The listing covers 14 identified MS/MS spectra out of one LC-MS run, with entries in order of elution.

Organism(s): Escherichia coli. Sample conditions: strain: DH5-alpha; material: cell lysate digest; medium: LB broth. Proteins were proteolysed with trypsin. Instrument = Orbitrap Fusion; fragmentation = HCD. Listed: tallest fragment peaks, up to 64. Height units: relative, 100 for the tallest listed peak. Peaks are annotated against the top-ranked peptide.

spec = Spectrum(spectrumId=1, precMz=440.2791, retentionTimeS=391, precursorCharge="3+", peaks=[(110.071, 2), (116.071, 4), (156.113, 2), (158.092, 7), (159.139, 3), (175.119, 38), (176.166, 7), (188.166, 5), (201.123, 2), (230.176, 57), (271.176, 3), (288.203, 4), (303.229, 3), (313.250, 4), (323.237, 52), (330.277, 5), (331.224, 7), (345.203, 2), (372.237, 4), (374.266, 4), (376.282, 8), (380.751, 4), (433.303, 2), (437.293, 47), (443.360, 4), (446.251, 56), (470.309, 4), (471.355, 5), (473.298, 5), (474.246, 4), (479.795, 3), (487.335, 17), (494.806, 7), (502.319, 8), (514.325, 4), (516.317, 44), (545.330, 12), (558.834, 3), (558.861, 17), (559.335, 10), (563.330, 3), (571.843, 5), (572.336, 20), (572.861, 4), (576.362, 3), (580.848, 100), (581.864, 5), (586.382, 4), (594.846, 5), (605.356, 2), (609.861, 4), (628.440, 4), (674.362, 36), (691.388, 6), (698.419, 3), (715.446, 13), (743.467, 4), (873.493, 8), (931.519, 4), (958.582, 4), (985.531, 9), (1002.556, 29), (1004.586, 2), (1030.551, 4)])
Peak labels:
* 158.092 = y1-NH3
* 175.119 = y1
* 271.176 = y2-NH3
* 288.203 = y2
* 303.229 = a1
* 323.237 = y3^2
* 331.224 = b1
* 372.237 = y4-NH3^2
* 380.751 = y4^2
* 437.293 = y5^2
* 443.360 = int K[TMT6plex]I-CO
* 446.251 = b2
* 471.355 = int K[TMT6plex]I
* 473.298 = int DK[TMT6plex]
* 494.806 = y6^2
* 516.317 = b5^2
* 559.335 = b3
* 572.861 = b6^2
* 586.382 = int IDK[TMT6plex]
* 628.440 = y3-NH3
* 674.362 = b4
* 743.467 = y4-NH3
Suggested sequence: [TMT6plex]-TDIDK[TMT6plex]IR
Estimated confidence: 99%
Theoretical neutral mass: 1317.8022 Da
Backbone bonds with an ion: 6 of 6
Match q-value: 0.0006
Measured neutral mass: 1317.815 Da
Residues the ladder does not order: none

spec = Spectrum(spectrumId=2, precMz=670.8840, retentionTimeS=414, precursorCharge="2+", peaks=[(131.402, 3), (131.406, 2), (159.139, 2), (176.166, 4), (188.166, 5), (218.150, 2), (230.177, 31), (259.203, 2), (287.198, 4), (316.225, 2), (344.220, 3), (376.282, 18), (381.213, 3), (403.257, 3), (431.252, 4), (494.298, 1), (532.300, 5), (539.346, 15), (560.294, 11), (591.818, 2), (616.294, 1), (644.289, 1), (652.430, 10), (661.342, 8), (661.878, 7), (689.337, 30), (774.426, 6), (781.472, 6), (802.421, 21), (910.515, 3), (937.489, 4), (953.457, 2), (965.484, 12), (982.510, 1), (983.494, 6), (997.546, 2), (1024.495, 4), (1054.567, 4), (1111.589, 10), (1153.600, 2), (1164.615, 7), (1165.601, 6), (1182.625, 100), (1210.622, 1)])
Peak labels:
* 259.203 = a1
* 287.198 = b1
* 316.225 = a2
* 344.220 = b2
* 376.282 = y1
* 403.257 = a3
* 431.252 = b3
* 532.300 = a4
* 539.346 = y2
* 560.294 = b4
* 652.430 = y3
* 661.342 = a5
* 661.878 = precursor-H2O^2
* 689.337 = b5
* 774.426 = a6
* 781.472 = y4
* 802.421 = b6
* 910.515 = y5
* 937.489 = a7
* 965.484 = b7
* 997.546 = y6
* 1054.567 = y7
Suggested sequence: [TMT6plex]-GGSEELYK[TMT6plex]
Estimated confidence: 99%
Theoretical neutral mass: 1339.7389 Da
Backbone bonds with an ion: 7 of 7
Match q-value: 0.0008
Measured neutral mass: 1339.753 Da
Residues the ladder does not order: none

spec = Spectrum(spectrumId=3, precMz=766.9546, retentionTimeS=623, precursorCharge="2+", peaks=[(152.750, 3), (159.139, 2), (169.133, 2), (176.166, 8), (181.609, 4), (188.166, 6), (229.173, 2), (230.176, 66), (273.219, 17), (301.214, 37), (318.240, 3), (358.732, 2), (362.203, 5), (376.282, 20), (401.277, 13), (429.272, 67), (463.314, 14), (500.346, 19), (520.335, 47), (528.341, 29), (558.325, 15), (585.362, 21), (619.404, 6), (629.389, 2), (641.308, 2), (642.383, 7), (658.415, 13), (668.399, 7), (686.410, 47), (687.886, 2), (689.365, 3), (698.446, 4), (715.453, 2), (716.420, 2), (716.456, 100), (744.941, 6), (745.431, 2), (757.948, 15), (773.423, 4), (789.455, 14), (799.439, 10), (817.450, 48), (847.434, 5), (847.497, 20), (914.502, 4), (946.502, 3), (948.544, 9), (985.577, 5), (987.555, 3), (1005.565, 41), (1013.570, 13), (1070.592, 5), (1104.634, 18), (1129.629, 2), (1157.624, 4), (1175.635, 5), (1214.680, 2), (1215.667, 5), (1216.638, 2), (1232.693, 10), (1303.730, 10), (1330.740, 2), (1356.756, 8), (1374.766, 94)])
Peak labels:
* 273.219 = a1
* 301.214 = b1
* 358.732 = y5^2
* 376.282 = y1
* 401.277 = a2
* 429.272 = b2
* 463.314 = y2
* 500.346 = a3
* 520.335 = y3
* 528.341 = b3
* 585.362 = b4
* 619.404 = y4
* 658.415 = a5
* 668.399 = b5-H2O
* 686.410 = b5
* 698.446 = y5-H2O
* 716.456 = y5
* 757.948 = precursor-H2O^2
* 789.455 = a6
* 799.439 = b6-H2O
* 817.450 = b6
* 847.497 = y6
* 914.502 = b7
* 948.544 = y7
* 985.577 = a8
* 987.555 = y8-H2O
* 1005.565 = y8
* 1013.570 = b8
* 1070.592 = b9
* 1104.634 = y9
* 1129.629 = a10
* 1157.624 = b10
* 1214.680 = y10-H2O
* 1215.667 = y10-NH3
* 1232.693 = y10
Suggested sequence: [TMT6plex]-AQVGTMPVGSK[TMT6plex]
Estimated confidence: 99%
Theoretical neutral mass: 1531.8798 Da
Backbone bonds with an ion: 10 of 10
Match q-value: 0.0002
Measured neutral mass: 1531.895 Da
Residues the ladder does not order: none

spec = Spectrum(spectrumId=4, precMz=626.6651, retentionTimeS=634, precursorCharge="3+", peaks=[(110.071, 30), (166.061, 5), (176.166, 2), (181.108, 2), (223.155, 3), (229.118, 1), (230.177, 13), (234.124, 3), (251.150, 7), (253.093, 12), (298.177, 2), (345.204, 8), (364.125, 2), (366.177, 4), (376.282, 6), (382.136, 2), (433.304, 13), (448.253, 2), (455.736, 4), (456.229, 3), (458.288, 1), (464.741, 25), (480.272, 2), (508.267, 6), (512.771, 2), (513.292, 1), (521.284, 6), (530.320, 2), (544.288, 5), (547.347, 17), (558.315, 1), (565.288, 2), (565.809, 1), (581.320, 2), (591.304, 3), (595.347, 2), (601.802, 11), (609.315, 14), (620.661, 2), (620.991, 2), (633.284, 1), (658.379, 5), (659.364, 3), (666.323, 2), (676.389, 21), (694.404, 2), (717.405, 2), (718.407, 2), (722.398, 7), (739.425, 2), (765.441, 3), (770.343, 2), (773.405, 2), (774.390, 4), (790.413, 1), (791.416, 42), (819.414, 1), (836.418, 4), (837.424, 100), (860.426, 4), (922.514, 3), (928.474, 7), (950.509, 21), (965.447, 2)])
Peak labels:
* 110.071 = imm(H)
* 223.155 = int IH-CO
* 229.118 = int LD
* 251.150 = int IH
* 253.093 = int HD
* 345.204 = b1
* 364.125 = int HDE-H2O
* 366.177 = int DIH
* 376.282 = y1
* 382.136 = int HDE
* 433.304 = y2
* 455.736 = y6-H2O^2
* 456.229 = y6-NH3^2
* 464.741 = y6^2
* 480.272 = a2
* 508.267 = b2
* 512.771 = y7-NH3^2
* 521.284 = y7^2
* 530.320 = y3-NH3
* 544.288 = b7^2
* 547.347 = y3
* 581.320 = a3
* 591.304 = b3-H2O
* 601.802 = b8^2
* 609.315 = b3
* 620.661 = precursor-H2O^3
* 620.991 = precursor-NH3^3
* 658.379 = y4-H2O
* 659.364 = y4-NH3
* 666.323 = b9^2
* 676.389 = y4
* 694.404 = a4
* 722.398 = b4
* 773.405 = y5-H2O
* 774.390 = y5-NH3
* 791.416 = y5
* 819.414 = b5-H2O
* 837.424 = b5
* 922.514 = a6
* 928.474 = y6
* 950.509 = b6
Suggested sequence: [TMT6plex]-DYTLDIHDENGK[TMT6plex]
Estimated confidence: 99%
Theoretical neutral mass: 1876.9573 Da
Backbone bonds with an ion: 11 of 11
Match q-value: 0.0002
Measured neutral mass: 1876.973 Da
Residues the ladder does not order: none

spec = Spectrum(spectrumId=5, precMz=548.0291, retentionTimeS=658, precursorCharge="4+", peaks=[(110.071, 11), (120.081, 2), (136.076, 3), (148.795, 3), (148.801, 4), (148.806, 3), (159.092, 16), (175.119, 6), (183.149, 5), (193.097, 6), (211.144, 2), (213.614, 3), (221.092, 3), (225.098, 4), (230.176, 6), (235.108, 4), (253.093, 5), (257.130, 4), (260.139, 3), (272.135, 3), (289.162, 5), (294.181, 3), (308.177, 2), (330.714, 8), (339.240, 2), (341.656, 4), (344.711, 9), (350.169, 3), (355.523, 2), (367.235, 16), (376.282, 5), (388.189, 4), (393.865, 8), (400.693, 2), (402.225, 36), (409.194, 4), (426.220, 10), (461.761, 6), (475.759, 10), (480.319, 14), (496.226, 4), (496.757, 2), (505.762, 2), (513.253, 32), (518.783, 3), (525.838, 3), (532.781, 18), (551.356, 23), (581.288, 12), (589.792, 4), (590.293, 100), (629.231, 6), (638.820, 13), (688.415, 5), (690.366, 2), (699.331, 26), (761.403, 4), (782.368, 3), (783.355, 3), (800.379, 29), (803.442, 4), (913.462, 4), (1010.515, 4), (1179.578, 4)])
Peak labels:
* 110.071 = imm(H)
* 120.081 = imm(F)
* 159.092 = imm(W)
* 175.119 = y1
* 183.149 = int PL-CO
* 211.144 = int PL
* 213.614 = y3^2
* 225.098 = int SH
* 253.093 = int HD
* 257.130 = y4^2
* 272.135 = y2-NH3
* 289.162 = y2
* 339.240 = a1
* 341.656 = y5-NH3^2
* 344.711 = b4^2
* 350.169 = y5^2
* 355.523 = b7^3
* 367.235 = b1
* 393.865 = b8^3
* 400.693 = y6^2
* 402.225 = b5^2
* 409.194 = y3-NH3
* 426.220 = y3
* 475.759 = b6^2
* 480.319 = b2
* 496.226 = y4-NH3
* 496.757 = y8-H2O^2
* 505.762 = y8^2
* 513.253 = y4
* 532.781 = b7^2
* 551.356 = b3
* 581.288 = b8-H2O^2
* 590.293 = b8^2
* 638.820 = b9^2
* 688.415 = b4
* 699.331 = y5
* 782.368 = y6-H2O
* 783.355 = y6-NH3
* 800.379 = y6
* 803.442 = b5
* 913.462 = y7
* 1010.515 = y8
* 1179.578 = b8
Suggested sequence: [TMT6plex]-HIAHDFNDPLTWSHNR
Estimated confidence: 99%
Theoretical neutral mass: 2188.0765 Da
Backbone bonds with an ion: 15 of 15
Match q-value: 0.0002
Measured neutral mass: 2188.087 Da
Residues the ladder does not order: none

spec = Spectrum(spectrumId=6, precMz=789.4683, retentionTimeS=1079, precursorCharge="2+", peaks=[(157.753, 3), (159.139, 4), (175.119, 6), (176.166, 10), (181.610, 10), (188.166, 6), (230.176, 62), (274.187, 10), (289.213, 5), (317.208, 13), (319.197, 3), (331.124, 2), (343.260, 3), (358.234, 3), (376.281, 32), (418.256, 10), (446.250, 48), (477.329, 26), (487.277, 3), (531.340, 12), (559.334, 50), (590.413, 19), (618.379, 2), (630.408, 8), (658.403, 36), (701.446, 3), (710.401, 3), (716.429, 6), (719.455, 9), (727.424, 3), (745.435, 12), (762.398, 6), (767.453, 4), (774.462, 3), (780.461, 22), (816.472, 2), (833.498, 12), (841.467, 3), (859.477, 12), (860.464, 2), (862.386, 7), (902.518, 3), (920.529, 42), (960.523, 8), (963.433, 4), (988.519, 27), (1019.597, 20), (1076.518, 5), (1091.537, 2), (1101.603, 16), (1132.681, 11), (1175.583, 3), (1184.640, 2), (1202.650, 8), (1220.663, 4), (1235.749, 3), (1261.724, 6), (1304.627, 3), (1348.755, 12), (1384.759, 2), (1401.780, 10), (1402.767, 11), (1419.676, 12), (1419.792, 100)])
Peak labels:
* 289.213 = a1
* 317.208 = b1
* 331.124 = int SNE
* 376.281 = y1
* 418.256 = a2
* 446.250 = b2
* 477.329 = y2
* 531.340 = a3
* 559.334 = b3
* 590.413 = y3
* 630.408 = a4
* 658.403 = b4
* 701.446 = y4-H2O
* 719.455 = y4
* 727.424 = b5-H2O
* 745.435 = b5
* 780.461 = precursor-H2O^2
* 816.472 = y5-NH3
* 833.498 = y5
* 841.467 = b6-H2O
* 859.477 = b6
* 902.518 = y6-H2O
* 920.529 = y6
* 960.523 = a7
* 988.519 = b7
* 1019.597 = y7
* 1101.603 = b8
* 1132.681 = y8
* 1184.640 = b9-H2O
* 1202.650 = b9
* 1261.724 = y9
Suggested sequence: [TMT6plex]-SELVSNELTK[TMT6plex]
Estimated confidence: 99%
Theoretical neutral mass: 1576.9078 Da
Backbone bonds with an ion: 9 of 9
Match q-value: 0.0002
Measured neutral mass: 1576.922 Da
Residues the ladder does not order: none

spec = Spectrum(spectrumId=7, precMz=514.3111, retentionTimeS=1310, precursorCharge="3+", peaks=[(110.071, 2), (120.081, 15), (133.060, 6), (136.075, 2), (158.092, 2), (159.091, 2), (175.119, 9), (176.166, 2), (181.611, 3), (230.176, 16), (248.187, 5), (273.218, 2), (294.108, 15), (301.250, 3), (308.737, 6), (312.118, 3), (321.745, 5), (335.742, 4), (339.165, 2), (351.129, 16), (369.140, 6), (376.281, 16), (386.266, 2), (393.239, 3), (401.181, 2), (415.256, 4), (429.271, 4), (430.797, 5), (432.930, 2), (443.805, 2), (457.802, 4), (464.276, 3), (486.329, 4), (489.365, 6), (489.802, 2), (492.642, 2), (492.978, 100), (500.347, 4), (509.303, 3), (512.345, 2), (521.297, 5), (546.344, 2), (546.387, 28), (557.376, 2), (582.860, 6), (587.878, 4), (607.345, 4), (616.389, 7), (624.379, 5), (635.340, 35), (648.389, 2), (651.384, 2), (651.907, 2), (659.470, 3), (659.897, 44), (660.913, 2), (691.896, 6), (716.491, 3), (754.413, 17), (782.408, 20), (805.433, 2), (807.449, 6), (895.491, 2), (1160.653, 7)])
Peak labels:
* 120.081 = imm(F)
* 158.092 = y1-NH3
* 175.119 = y1
* 489.802 = b4^2
* 492.978 = precursor-CH4SO^3
* 546.344 = b5^2
* 582.860 = y8^2
* 648.389 = b7^2
* 807.449 = y7
Suggested sequence: [TMT6plex]-M[Oxidation]K[TMT6plex]PFIFGAR
Estimated confidence: 90%
Theoretical neutral mass: 1539.9001 Da
Backbone bonds with an ion: 6 of 8
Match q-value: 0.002
Measured neutral mass: 1539.911 Da
Residues the ladder does not order: P3-F4, F6-G7

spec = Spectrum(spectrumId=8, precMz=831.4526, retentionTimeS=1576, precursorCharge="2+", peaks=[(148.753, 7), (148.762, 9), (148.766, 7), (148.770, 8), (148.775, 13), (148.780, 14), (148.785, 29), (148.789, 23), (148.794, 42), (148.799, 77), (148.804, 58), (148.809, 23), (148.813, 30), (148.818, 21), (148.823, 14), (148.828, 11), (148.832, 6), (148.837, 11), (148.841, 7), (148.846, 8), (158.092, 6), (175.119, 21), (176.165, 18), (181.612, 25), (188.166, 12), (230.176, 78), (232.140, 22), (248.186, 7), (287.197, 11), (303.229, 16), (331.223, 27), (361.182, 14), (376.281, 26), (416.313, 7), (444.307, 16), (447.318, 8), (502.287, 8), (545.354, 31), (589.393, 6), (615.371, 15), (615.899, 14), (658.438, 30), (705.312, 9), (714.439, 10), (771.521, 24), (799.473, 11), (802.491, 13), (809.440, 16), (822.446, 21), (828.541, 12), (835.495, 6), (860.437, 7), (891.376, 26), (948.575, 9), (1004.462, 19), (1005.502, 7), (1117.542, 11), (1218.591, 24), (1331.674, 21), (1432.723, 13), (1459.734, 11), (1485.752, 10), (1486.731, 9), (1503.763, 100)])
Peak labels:
* 158.092 = y1-NH3
* 175.119 = y1
* 232.140 = y2
* 303.229 = a1
* 331.223 = b1
* 361.182 = y3
* 416.313 = a2
* 444.307 = b2
* 545.354 = b3
* 658.438 = b4
* 705.312 = y6
* 771.521 = b5
* 822.446 = precursor-H2O^2
* 828.541 = b6
* 891.376 = y8
* 1004.462 = y9
* 1117.542 = y10
* 1218.591 = y11
* 1331.674 = y12
Suggested sequence: [TMT6plex]-TLTLLGENTEEGR
Estimated confidence: 99%
Theoretical neutral mass: 1660.8835 Da
Backbone bonds with an ion: 10 of 12
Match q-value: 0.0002
Measured neutral mass: 1660.891 Da
Residues the ladder does not order: N8-E10

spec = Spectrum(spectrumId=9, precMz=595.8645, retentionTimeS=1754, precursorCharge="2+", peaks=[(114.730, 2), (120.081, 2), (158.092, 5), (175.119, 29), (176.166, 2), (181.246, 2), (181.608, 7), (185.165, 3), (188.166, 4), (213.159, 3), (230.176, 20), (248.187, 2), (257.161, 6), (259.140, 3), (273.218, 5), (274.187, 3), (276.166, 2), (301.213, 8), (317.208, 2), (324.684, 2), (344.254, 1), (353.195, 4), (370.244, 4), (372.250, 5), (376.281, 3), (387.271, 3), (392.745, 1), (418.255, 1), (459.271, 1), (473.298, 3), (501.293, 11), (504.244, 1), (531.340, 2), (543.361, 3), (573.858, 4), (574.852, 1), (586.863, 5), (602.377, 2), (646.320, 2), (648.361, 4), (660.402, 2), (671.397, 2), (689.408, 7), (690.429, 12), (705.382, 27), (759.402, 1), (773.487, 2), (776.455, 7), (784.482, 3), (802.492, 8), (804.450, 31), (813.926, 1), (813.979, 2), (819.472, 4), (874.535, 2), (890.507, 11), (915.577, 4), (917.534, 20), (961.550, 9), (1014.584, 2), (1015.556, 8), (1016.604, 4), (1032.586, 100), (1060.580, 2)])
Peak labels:
* 120.081 = imm(F)
* 158.092 = y1-NH3
* 175.119 = y1
* 185.165 = int VL-CO
* 213.159 = int VL
* 257.161 = y2-NH3
* 274.187 = y2
* 301.213 = b1
* 344.254 = a2
* 370.244 = y3-NH3
* 372.250 = b2
* 387.271 = y3
* 473.298 = a3
* 501.293 = b3
* 543.361 = y5
* 586.863 = precursor-H2O^2
* 648.361 = b4
* 690.429 = y6
* 705.382 = b5
* 776.455 = a6
* 804.450 = b6
* 819.472 = y7
* 890.507 = y8
* 917.534 = b7
* 1016.604 = b8
Suggested sequence: [TMT6plex]-AAEFGVLVR
Estimated confidence: 99%
Theoretical neutral mass: 1189.7022 Da
Backbone bonds with an ion: 8 of 8
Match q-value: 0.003
Measured neutral mass: 1189.714 Da
Residues the ladder does not order: none

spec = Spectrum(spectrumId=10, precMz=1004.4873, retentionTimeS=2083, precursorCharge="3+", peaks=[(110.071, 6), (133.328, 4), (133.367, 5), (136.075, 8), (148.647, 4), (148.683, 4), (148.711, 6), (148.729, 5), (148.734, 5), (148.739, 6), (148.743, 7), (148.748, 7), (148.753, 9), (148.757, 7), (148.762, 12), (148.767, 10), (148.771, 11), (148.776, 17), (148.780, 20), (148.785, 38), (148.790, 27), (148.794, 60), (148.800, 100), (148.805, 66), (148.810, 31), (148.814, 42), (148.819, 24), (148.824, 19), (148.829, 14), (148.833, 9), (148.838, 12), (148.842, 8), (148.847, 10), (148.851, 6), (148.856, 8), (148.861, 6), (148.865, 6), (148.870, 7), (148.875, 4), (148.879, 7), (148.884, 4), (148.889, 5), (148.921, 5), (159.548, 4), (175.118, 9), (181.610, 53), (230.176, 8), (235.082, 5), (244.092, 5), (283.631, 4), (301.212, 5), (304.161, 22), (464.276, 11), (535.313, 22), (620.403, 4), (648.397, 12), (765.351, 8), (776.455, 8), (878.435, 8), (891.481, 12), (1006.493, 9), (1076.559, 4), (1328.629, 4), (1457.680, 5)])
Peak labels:
* 110.071 = imm(H)
* 136.075 = imm(Y)
* 175.118 = y1
* 301.212 = b1
* 304.161 = y2
* 464.276 = b2
* 535.313 = b3
* 648.397 = b4
* 765.351 = y7
* 776.455 = b5
* 878.435 = y8
* 891.481 = b6
* 1006.493 = y9
* 1076.559 = b8
* 1328.629 = y12
* 1457.680 = y13
Suggested sequence: [TMT6plex]-AYALQDQGYDTVEANHQLGFAADER
Estimated confidence: 99%
Theoretical neutral mass: 3010.4260 Da
Backbone bonds with an ion: 14 of 24
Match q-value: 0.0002
Measured neutral mass: 3010.440 Da
Residues the ladder does not order: Q7-G8, Y9-V12, A14-H16, G19-D23

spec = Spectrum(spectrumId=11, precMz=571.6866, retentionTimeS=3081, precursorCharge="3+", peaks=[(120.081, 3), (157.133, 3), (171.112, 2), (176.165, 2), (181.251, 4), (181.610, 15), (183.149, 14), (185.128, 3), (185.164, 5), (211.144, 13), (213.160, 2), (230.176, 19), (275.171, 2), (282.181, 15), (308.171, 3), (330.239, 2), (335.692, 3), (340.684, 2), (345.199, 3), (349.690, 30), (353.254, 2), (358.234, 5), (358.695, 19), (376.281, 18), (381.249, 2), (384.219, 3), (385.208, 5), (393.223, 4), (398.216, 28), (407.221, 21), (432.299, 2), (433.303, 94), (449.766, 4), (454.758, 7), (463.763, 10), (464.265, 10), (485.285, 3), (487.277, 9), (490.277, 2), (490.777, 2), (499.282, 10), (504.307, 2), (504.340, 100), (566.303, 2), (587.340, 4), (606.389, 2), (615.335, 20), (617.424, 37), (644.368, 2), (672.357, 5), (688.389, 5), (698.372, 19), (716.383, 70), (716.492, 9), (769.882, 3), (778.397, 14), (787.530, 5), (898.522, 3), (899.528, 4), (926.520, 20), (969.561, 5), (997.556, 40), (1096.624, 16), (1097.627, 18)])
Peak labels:
* 157.133 = int LA-CO
* 171.112 = int AV
* 185.128 = int LA
* 213.160 = int VI
* 330.239 = a1
* 358.234 = b1
* 376.281 = y1
* 433.303 = y2
* 487.277 = b2
* 504.340 = y3
* 587.340 = a3
* 615.335 = b3
* 617.424 = y4
* 688.389 = a4
* 698.372 = b4-H2O
* 716.383 = b4
* 716.492 = y5
* 787.530 = y6
* 898.522 = a6
* 899.528 = a6 M+1
* 926.520 = b6
* 969.561 = a7
* 997.556 = b7
* 1096.624 = b8
* 1097.627 = b8 M+1
Suggested sequence: [TMT6plex]-QEQTPLAVIAGK[TMT6plex]
Estimated confidence: 99%
Theoretical neutral mass: 1712.0238 Da
Backbone bonds with an ion: 10 of 11
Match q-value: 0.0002
Measured neutral mass: 1712.038 Da
Residues the ladder does not order: P5-L6

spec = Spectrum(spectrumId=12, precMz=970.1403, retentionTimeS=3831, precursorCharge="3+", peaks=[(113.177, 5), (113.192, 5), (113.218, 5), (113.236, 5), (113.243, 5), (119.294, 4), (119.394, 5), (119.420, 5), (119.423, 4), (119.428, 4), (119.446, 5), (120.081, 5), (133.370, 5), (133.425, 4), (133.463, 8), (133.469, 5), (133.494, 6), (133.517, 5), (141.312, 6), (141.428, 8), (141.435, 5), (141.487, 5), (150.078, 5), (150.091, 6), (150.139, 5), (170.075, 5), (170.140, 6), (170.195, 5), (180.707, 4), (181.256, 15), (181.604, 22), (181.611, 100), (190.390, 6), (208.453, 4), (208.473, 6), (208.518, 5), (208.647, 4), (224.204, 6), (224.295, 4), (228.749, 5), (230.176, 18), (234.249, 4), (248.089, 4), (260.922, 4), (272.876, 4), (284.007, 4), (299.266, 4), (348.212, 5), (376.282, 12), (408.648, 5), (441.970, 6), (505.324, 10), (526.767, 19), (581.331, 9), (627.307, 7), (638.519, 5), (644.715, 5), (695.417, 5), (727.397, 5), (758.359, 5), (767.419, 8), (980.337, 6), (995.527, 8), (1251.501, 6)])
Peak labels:
* 120.081 = imm(F)
* 376.282 = y1
* 505.324 = y2
* 526.767 = b7^2
* 581.331 = b3
* 767.419 = y4
* 995.527 = y6
Suggested sequence: [TMT6plex]-VHDLNEDAEFDENGVEVFDEK[TMT6plex]
Estimated confidence: 90%
Theoretical neutral mass: 2907.3816 Da
Backbone bonds with an ion: 6 of 20
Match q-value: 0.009
Measured neutral mass: 2907.399 Da
Residues the ladder does not order: V1-D3, L4-D7, A8-V15, E16-V17, F18-D19

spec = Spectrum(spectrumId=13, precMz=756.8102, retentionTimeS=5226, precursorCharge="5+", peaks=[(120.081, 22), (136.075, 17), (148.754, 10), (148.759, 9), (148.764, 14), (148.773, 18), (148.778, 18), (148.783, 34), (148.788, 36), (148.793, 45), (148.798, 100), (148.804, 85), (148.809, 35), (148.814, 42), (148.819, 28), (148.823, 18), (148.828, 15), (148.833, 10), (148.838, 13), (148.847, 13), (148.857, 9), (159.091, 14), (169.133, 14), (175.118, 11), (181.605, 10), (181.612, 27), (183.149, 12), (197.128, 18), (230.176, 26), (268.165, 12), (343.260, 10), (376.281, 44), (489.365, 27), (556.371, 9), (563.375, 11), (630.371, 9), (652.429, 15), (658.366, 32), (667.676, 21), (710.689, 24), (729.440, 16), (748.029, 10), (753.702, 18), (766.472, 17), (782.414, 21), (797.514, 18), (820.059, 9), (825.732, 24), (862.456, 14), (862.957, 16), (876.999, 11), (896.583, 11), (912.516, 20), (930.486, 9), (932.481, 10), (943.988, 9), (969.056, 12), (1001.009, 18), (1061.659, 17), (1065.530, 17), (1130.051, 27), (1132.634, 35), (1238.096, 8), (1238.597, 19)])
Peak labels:
* 120.081 = imm(F)
* 136.075 = imm(Y)
* 376.281 = y1
* 489.365 = y2
* 652.429 = y3
* 667.676 = b16^3
* 710.689 = b17^3
* 753.702 = b18^3
* 766.472 = y4
* 862.456 = b14^2
* 862.957 = b14^2 M+1
* 943.988 = b15^2
* 1001.009 = b16^2
* 1061.659 = y7
* 1065.530 = b17^2
* 1130.051 = b18^2
* 1238.096 = b20-H2O^2
* 1238.597 = b20-NH3^2
Suggested sequence: [TMT6plex]-VMVTSHLGRPTEGEYNEEFSLLPVVNYLK[TMT6plex]
Estimated confidence: 90%
Theoretical neutral mass: 3779.0010 Da
Backbone bonds with an ion: 10 of 28
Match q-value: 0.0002
Measured neutral mass: 3779.015 Da
Residues the ladder does not order: V1-E14, F19-L22, P23-V25

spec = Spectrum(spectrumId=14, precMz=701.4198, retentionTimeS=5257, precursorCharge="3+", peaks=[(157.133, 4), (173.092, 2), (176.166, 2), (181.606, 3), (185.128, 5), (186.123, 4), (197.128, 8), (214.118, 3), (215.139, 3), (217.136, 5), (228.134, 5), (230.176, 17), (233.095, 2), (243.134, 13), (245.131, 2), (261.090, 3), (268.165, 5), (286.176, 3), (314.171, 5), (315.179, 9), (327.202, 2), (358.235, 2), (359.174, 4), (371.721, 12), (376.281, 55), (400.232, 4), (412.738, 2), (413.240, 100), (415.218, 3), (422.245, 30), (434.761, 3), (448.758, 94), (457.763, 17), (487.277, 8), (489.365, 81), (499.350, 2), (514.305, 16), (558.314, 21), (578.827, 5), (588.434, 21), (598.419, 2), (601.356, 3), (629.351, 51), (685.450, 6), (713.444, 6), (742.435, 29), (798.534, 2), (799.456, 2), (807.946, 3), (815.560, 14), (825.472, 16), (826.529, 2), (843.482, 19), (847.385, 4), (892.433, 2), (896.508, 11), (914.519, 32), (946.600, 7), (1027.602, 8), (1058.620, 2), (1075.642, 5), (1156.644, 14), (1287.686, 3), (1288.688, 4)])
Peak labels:
* 157.133 = int AL-CO
* 173.092 = int TA
* 185.128 = int AL
* 186.123 = int NV-CO
* 197.128 = int LT-H2O
* 214.118 = int NV
* 215.139 = int LT
* 217.136 = int MI-CO
* 228.134 = int IN
* 233.095 = int EM-CO
* 243.134 = int LE
* 245.131 = int MI
* 261.090 = int EM
* 268.165 = int ALT-H2O
* 286.176 = int ALT
* 314.171 = int ALE
* 327.202 = int INV
* 358.235 = b2
* 359.174 = int MIN
* 376.281 = y1
* 415.218 = int TALE
* 487.277 = b3
* 489.365 = y2
* 558.314 = b4
* 588.434 = y3
* 601.356 = a5
* 629.351 = b5
* 685.450 = y4-NH3
* 742.435 = b6
* 798.534 = y5-NH3
* 815.560 = y5
* 825.472 = b7-H2O
* 843.482 = b7
* 896.508 = b8-H2O
* 914.519 = b8
* 946.600 = y6
* 1027.602 = b9
* 1058.620 = y7-NH3
* 1075.642 = y7
* 1156.644 = b10
* 1287.686 = b11
* 1288.688 = b11 M+1
Suggested sequence: [TMT6plex]-GAEAALTALEMINVLK[TMT6plex]
Estimated confidence: 99%
Theoretical neutral mass: 2101.2223 Da
Backbone bonds with an ion: 13 of 15
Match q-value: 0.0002
Measured neutral mass: 2101.238 Da
Residues the ladder does not order: G1-A2, I12-N13